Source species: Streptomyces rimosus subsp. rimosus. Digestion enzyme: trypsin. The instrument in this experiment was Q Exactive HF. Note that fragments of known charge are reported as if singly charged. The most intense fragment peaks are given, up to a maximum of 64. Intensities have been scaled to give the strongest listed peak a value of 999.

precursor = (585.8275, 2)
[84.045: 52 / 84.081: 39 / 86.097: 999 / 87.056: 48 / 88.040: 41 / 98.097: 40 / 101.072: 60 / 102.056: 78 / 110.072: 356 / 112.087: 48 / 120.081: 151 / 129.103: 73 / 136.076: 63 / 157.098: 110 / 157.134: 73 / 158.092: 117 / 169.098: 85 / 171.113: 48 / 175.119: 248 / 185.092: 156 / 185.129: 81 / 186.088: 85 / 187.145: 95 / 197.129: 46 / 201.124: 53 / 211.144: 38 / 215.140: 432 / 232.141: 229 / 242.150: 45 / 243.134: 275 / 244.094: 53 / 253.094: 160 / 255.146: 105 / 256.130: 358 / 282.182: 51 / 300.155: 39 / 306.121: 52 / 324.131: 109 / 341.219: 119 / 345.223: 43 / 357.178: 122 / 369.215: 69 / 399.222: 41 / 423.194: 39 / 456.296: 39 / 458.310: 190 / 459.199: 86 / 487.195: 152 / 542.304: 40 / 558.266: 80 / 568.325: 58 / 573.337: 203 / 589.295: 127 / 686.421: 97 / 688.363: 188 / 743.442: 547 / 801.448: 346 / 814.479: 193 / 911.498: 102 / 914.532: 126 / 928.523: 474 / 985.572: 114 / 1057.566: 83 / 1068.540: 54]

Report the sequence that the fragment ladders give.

A precursor at m/z 585.8275 with charge 2+ means a neutral mass of 1169.640 Da.

Reading from the C-terminal end, the y series starts at water plus a proton (19.018):
y1 175.119: +156.101 = R
y2 232.141: +57.022 = G
y3 345.223: +113.082 = L/I
y4 458.310: +113.087 = L/I
y5 573.337: +115.027 = D
y6 686.421: +113.084 = L/I
y7 743.442: +57.021 = G
y8 814.479: +71.037 = A
y9 928.523: +114.044 = N
y10 1057.566: +129.043 = E
Last y ion to whole peptide (MH+): 113.08 = L/I

b series, read from the N-terminus, starting from a proton (1.007):
b2 243.134: +242.127 = a gap consistent with E + L/I, or K + N
b3 357.178: +114.044 = N

The spectrum is assigned to LENAGLDLLGR, calculated mass 1169.640 Da. The steps do not tell L from I, so the letters chosen there are not shown by the ladders.

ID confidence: 99%
Ions assigned:
  175.12 y1
  232.14 y2
  345.22 y3
  458.31 y4
  573.34 y5
  686.42 y6
  743.44 y7
  814.48 y8
  928.52 y9
  1057.57 y10
  243.13 b2
  357.18 b3
  158.09 y1-NH3
  911.50 y9-NH3
  215.14 a2
  171.11 GL internal
  186.09 NA internal
  242.15 AGL internal
  244.09 EN internal
  399.22 GLDL internal
  84.05 imm E-H2O
  86.10 imm L/I
  87.06 imm N
  88.04 imm D
  102.06 imm E
  112.09 imm R-NH3